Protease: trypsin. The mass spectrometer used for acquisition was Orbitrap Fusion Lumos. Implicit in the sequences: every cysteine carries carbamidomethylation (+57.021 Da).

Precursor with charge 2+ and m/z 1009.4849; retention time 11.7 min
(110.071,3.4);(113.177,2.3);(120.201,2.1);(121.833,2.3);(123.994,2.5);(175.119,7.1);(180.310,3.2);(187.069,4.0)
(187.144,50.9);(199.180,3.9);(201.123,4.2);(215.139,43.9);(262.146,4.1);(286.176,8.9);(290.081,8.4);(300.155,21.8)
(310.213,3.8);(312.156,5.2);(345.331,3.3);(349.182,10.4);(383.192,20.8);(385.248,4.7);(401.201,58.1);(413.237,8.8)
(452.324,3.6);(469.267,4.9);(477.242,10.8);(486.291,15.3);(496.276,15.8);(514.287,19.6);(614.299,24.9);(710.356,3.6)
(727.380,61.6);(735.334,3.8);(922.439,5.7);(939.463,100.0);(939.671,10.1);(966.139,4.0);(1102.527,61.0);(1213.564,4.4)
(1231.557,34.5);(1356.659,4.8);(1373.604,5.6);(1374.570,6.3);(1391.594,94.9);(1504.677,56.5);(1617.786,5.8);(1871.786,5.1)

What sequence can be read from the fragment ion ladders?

Precursor m/z = 1009.4849, charge = 2+, neutral mass = 2016.955 Da.

y series, reading in from the C-terminus, initial value water plus a proton (19.018):
y1 175.119: +156.101 = R
y2 262.146: +87.027 = S
y3 349.182: +87.036 = S
y4 477.242: +128.060 = Q
y5 614.299: +137.057 = H
y6 727.380: +113.081 = L/I
y8 939.463: +212.083 = possibly D + P
y9 1102.527: +163.064 = Y
y10 1231.557: +129.030 = E
y11 1391.594: +160.037 = C(+57.02)
y12 1504.677: +113.083 = L/I
Delta mass, final y ion to intact peptide (MH+): 513.29 = an unread stretch

b ladder as read from the N-terminus, with a proton (1.007) as the base:
b2 215.139: +214.132 = possibly L/I + T
b3 286.176: +71.037 = A
b4 401.201: +115.025 = D
b5 514.287: +113.086 = L/I

These singly charged ions give only part of the sequence: <gap 214.132>ADLLCEY<gap 212.083>LHQSSR. Each L may be isoleucine.

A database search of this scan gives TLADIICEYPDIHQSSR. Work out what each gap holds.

- TL: calculated 214.132, observed 214.132
- PD: calculated 212.080, observed 212.083
Peptide mass: 2016.957 Da (calculated).

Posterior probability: 99%
Marked peaks: y1 at 175.119 | y2 at 262.146 | y3 at 349.182 | y4 at 477.242 | y5 at 614.299 | y6 at 727.380 | y8 at 939.463 | y9 at 1102.527 | y10 at 1231.557 | y11 at 1391.594 | y12 at 1504.677 | y13 at 1617.786 | b2 at 215.139 | b3 at 286.176 | b4 at 401.201 | b5 at 514.287 | b16^2 at 922.439 | y6-NH3 at 710.356 | y10-H2O at 1213.564 | y11-H2O at 1373.604 | y11-NH3 at 1374.570 | b4-H2O at 383.192 | b5-H2O at 496.276 | a2 at 187.144 | a5 at 486.291 | int(AD) at 187.069 | int(CE) at 290.081 | int(LAD) at 300.155 | int(LADI) at 413.237 | imm H at 110.071